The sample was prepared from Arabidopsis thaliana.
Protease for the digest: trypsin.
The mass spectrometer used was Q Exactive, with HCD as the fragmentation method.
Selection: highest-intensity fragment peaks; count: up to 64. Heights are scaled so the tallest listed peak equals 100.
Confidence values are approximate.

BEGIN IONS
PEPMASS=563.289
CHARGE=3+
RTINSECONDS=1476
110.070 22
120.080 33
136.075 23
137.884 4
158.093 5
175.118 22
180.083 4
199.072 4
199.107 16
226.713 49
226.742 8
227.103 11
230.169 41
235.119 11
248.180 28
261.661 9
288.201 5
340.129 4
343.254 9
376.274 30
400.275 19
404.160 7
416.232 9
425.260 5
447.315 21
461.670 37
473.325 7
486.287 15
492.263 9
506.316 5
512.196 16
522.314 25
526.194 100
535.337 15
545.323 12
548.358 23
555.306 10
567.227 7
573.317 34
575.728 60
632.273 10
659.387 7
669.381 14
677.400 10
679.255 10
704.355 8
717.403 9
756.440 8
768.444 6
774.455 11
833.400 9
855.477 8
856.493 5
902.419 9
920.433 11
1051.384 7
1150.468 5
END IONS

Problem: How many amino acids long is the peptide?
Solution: Number of residues: 13.

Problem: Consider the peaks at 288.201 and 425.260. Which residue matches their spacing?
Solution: The peaks are 137.059 apart, matching histidine (H) with residue mass 137.059.

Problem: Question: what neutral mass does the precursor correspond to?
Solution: 1686.845 Da. Working: subtract the proton mass 1.00728 from the m/z, then multiply by 3.

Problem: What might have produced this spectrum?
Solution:
1. (+229.16)-AGQSMESVFPHLR: 90%

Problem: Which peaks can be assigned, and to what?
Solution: y1 (175.118) | y2 (288.201) | y3 (425.260) | y4 (522.314) | y4^2 (261.661) | y5 (669.381) | y6 (768.444) | y7 (855.477) | b3 (486.287) | b4 (573.317) | b5 (704.355) | b6 (833.400) | b7 (920.433) | y1-NH3 (158.093) | b4-H2O (555.306) | b7-H2O (902.419) | a4 (545.323) | GQSM internal (404.160) | imm H (110.070) | imm F (120.080) | whole tag (230.169) | y7 iso1 (856.493)

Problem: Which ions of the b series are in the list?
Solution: b3, b4, b5, b6 and b7.

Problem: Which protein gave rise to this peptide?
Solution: Probable N-acetyl-gamma-glutamyl-phosphate reductase, chloroplastic (At2g19940, Q93Z70), residues 95 to 107; it is shared, with other genes numbering 2.

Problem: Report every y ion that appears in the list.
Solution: y1, y2, y3, y4, y5, y6 and y7.